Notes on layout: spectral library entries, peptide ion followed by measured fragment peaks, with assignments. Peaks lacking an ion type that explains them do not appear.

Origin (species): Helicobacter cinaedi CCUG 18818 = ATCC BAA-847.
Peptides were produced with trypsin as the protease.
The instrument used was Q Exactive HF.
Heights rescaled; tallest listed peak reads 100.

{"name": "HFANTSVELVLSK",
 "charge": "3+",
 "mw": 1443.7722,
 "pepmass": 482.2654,
 "peak_mz": [102.055, 110.072, 120.081, 129.102, 130.086, 147.113, 185.166, 201.123, 213.159, 215.139, 216.135, 229.119, 234.145, 243.133, 257.139, 277.129, 285.135, 303.128, 316.152, 320.646, 324.192, 338.162, 342.203, 347.229, 356.172, 446.298, 470.215, 553.252, 559.381, 571.262, 640.283, 670.416, 688.424, 739.351, 787.495, 886.402],
 "abundance": [12, 51, 100, 72, 24, 56, 21, 32, 25, 29, 17, 30, 97, 41, 29, 33, 99, 24, 14, 12, 16, 40, 56, 90, 47, 54, 59, 57, 55, 33, 51, 19, 86, 13, 43, 16],
 "ann": ["imm(E)", "imm(H)", "imm(F)", "y_1-18", "y_1-17", "y_1", "internal LV-28", "internal LS", "internal LV", "y_4-17^2", "y_2-18", "internal VE", "y_2", "internal EL", "a_2", "b_5-18^2", "b_2", "internal NTS", "internal SVE", "b_6-18^2", "internal VEL-18", "b_3-18", "internal VEL", "y_3", "b_3", "y_4", "b_4", "b_5-18", "y_5", "b_5", "b_6-18", "y_6-18", "y_6", "b_7-18", "y_7", "b_8"]}
Reliability: 0.99

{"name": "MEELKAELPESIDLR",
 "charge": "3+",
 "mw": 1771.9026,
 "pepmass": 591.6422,
 "peak_mz": [104.053, 175.119, 199.108, 215.139, 227.102, 233.096, 242.187, 243.135, 259.093, 261.090, 288.203, 390.133, 403.231, 406.216, 415.223, 442.267, 503.218, 542.247, 603.346, 702.351, 714.380, 732.389, 829.441, 831.394, 942.527, 944.486, 1071.562, 1142.613],
 "abundance": [15, 20, 14, 8, 14, 24, 7, 5, 6, 21, 100, 17, 10, 6, 19, 10, 6, 8, 49, 8, 8, 31, 70, 15, 7, 9, 6, 14],
 "ann": ["imm(M)", "y_1", "internal PE-28", "internal EL-28", "internal PE", "a_2", "internal LK", "internal EL", "internal EE", "b_2", "y_2", "b_3", "y_3", "y_7-18^2", "y_7^2", "internal ELKA", "b_4", "internal PESID", "y_5", "b_6", "y_6-18", "y_6", "y_7", "b_7", "y_8", "b_8", "y_9", "y_10"]}
Reliability: 0.99

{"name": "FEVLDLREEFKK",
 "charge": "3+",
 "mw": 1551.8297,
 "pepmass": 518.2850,
 "peak_mz": [102.055, 120.081, 129.102, 130.086, 147.113, 185.165, 201.124, 213.160, 229.118, 249.123, 275.208, 276.170, 277.118, 328.188, 376.188, 422.275, 466.269, 475.276, 528.278, 532.793, 589.332, 630.351, 638.867, 694.383, 703.388, 949.548, 974.529, 1002.525, 1064.565, 1177.658],
 "abundance": [3, 100, 39, 13, 19, 7, 9, 3, 5, 43, 6, 4, 28, 3, 3, 3, 2, 20, 4, 3, 11, 2, 23, 5, 9, 5, 2, 8, 5, 3],
 "ann": ["imm(E)", "imm(F)", "y_1-18", "y_1-17", "y_1", "internal VL-28", "internal EV-28", "internal VL", "internal EV", "a_2", "y_2", "internal FK", "b_2", "internal VLD", "b_3", "y_3", "y_7-18^2", "y_7^2", "internal LREE", "y_8^2", "y_9^2", "y_10-17^2", "y_10^2", "y_11-18^2", "y_11^2", "y_7", "a_8", "b_8", "y_8", "y_9"]}
Reliability: 0.99

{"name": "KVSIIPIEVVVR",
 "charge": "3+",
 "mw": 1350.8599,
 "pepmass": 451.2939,
 "peak_mz": [171.149, 173.128, 175.119, 199.145, 200.175, 201.124, 211.144, 229.119, 257.161, 274.189, 314.209, 340.187, 373.254, 400.292, 428.287, 439.254, 472.324, 513.373, 523.360, 541.370, 583.352, 601.367, 638.426, 714.449, 811.502],
 "abundance": [4, 35, 33, 5, 6, 13, 14, 5, 11, 14, 6, 10, 26, 8, 25, 4, 42, 17, 11, 81, 11, 100, 9, 22, 25],
 "ann": ["internal VV-28", "internal SI-28", "y_1", "internal VV", "a_2", "internal SI", "b_2-17", "internal EV", "y_2-17", "y_2", "internal SII", "internal PIE", "y_3", "a_4", "b_4", "internal PIEV", "y_4", "a_5", "b_5-18", "b_5", "y_5-18", "y_5", "b_6", "y_6", "y_7"]}
Reliability: 0.99

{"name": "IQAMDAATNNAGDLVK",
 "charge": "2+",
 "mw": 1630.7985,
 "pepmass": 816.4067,
 "peak_mz": [101.071, 104.053, 129.103, 130.086, 147.113, 200.103, 225.123, 242.150, 313.187, 318.111, 331.146, 531.315, 602.353, 716.390, 802.373, 830.441, 931.482, 1002.534, 1073.562, 1158.538, 1188.583, 1319.618, 1390.663],
 "abundance": [8, 6, 38, 14, 25, 24, 30, 100, 87, 18, 14, 23, 25, 27, 11, 24, 57, 48, 39, 11, 49, 31, 68],
 "ann": ["imm(Q)", "imm(M)", "y_1-18", "y_1-17", "y_1", "internal QA", "b_2-17", "b_2", "b_3", "internal AMD", "internal QAM", "y_5", "y_6", "y_7", "b_8", "y_8", "y_9", "y_10", "y_11", "b_12", "y_12", "y_13", "y_14"]}
Reliability: 0.99